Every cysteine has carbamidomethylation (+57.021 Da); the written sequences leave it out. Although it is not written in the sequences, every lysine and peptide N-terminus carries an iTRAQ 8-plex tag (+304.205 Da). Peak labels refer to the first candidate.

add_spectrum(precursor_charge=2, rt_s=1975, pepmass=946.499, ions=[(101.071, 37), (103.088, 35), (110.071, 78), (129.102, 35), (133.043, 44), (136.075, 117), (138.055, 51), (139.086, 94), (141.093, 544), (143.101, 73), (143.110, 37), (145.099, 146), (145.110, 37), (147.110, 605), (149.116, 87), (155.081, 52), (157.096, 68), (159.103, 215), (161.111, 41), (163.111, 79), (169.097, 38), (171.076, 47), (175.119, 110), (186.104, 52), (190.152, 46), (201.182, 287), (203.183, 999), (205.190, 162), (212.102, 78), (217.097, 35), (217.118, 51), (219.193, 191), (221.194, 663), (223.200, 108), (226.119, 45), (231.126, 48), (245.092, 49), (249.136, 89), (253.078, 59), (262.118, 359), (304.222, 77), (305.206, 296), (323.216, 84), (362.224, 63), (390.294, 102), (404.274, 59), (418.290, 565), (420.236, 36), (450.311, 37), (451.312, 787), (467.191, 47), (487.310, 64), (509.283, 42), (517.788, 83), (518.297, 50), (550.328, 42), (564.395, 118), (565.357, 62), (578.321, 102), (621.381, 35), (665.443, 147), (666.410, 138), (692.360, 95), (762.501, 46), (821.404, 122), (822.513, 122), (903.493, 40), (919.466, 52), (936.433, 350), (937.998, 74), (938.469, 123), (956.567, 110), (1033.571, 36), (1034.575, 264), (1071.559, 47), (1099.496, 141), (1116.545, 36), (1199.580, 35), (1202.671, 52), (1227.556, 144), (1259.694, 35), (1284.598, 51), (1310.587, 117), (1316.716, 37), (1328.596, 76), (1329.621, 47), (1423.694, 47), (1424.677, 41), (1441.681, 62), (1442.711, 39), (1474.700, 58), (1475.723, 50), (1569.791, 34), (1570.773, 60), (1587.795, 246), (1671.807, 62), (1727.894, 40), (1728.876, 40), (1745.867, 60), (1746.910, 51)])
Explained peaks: 451.312 y_1, 564.395 y_2, 665.443 y_3, 956.567 y_5, 1474.700 y_9, 418.290 b_1, 578.321 b_2, 692.360 b_3, 821.404 b_4, 936.433 b_5, 1099.496 b_6, 1227.556 b_7, 1328.596 b_8, 1441.681 b_9, 1310.587 b_8-H2O, 1423.694 b_9-H2O, 1424.677 b_9-NH3, 390.294 a_1, 550.328 a_2, 937.998 p-NH3++, 101.071 immonium Q, 133.043 immonium C(cam), 136.075 immonium Y
Match: LCNEDYQTIK 99%
Modifications: only the fixed ones | Monoisotopic mass: 1890.9971 Da | Share of listed intensity explained: 29% | Source protein: Uncharacterized protein (C7M84_012438, A0A3R7PF22) | Position in protein: 91-100 | Observed mass: 1890.983 Da | Order not shown by the fragments: none

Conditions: Species: Penaeus vannamei. Hepatopancreas protein extraction, iTRAQ labelling of pooled subgroups (3 per group), LC-MS/MS on a Q Exactive HF. Sample details: material: hepatopancreas; treatment: white spot syndrome virus infection; time: 12 h post infection. The sample was digested using trypsin. Instrument: Q Exactive HF.